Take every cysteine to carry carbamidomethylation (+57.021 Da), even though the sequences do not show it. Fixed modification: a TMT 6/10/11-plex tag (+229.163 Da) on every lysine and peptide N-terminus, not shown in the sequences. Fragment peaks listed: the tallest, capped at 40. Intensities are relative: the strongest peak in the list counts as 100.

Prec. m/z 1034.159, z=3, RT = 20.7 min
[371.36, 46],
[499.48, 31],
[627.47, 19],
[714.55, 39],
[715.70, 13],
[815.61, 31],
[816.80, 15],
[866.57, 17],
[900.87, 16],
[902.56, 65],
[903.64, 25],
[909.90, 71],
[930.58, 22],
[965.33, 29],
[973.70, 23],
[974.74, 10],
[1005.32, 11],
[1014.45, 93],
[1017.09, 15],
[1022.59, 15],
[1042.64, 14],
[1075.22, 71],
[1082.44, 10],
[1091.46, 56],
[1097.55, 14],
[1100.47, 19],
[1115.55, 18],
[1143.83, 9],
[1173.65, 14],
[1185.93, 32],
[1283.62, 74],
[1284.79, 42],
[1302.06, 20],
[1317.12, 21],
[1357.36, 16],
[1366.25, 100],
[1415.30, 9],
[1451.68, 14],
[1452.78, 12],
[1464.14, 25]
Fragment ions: b(18)^2 1014.45; b(10) 1283.62; y(18)^2 909.90; y(8) 902.56; b(20)-18^2 1091.46; y(3) 371.36; b(10) iso1 1284.79; y(6) 714.55; y(4) 499.48; y(7) 815.61; b(18)-98^2 965.33; y(8) iso1 903.64; b(27)^2 1464.14; y(9) 973.70; b(7)-18 930.58; b(25)-98^2 1317.12; b(24)^2 or y(12) 1302.06; b(20)^2 1100.47; y(5) 627.47; b(8) 1115.55; b(16)^2 or y(18)-18^2 900.87; y(7) iso1 816.80; y(11) 1173.65; b(12) 1451.68; b(8)-18 1097.55; y(6) iso1 715.70; b(12) iso1 1452.78; b(18)-18^2 1005.32; y(9) iso1 974.74; b(21)^2 1143.83
Peptide call: QLSTSSDS[+79.9663]PAPASSSSQVTASTSQQPVR [doubtful] / QLSTS[+79.9663]SDSPAPASSSSQVTASTSQQPVR [doubtful] / QLS[+79.9663]TSSDSPAPASSSSQVTASTSQQPVR [doubtful] / QLSTSS[+79.9663]DSPAPASSSSQVTASTSQQPVR [doubtful]
Too few site-determining ions to place the modification firmly.
Measured neutral mass: 3099.455 Da

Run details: Source species: Homo sapiens. The sample: strain: ALL-5 primary acute lymphoblastic leukemia cells; material: cells (G1 phase, elutriated); health: acute lymphoblastic leukemia; medium: Iscove's Modified Dulbecco's Medium with supplements; extract: phosphopeptide enriched (TiO2 and Fe-NTA). The enzyme used for digestion was trypsin. The peptides were measured on Orbitrap Fusion Lumos. Low-resolution MS/MS; allow 0.5 m/z on fragment masses.